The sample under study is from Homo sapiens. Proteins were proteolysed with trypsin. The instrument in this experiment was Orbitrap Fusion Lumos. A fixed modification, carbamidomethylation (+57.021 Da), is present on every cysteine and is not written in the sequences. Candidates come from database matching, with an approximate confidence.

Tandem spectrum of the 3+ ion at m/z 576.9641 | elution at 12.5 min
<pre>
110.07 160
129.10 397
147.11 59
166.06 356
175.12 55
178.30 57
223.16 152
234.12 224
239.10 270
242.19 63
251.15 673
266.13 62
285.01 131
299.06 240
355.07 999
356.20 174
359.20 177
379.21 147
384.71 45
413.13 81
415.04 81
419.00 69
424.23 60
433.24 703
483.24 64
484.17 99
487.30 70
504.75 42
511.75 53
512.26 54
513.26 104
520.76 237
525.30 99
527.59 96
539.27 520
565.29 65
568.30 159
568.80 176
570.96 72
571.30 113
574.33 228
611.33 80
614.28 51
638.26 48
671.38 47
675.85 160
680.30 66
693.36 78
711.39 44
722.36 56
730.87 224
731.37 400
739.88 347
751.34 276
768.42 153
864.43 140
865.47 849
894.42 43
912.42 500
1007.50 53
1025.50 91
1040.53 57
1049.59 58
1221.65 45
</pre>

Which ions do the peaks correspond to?
y1+ +R (175.12) | y3+ +PS (359.20) | y4+ +K (487.30) | y5+ +S (574.33) | y6+ +H (711.39) | y6++ (356.20) | y7+ +G (768.42) | y7++ (384.71) | y8+ +P (865.47) | y8++ (433.24) | y10+ +AL (1049.59) | y10++ (525.30) | y12+ +GD (1221.65) | y12++ (611.33) | y13++ +E (675.85) | y14++ +Q (739.88) | y15+++ +H (539.27) | b2+ +IH (251.15) | b3+ +Q (379.21) | b6+ +EGD (680.30) | b7+ +A (751.34) | b8+ +L (864.43) | y8-H2O++ (424.23) | y14-H2O++ (730.87) | y14-NH3++ (731.37) | a2+ (223.16) | precursor-H2O+++ (570.96) | precursor-NH3+++ (571.30) | internal-HQ (266.13) | imm. H (110.07)

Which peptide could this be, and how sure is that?
IHQEGDALPGHSKPSR, probability 99%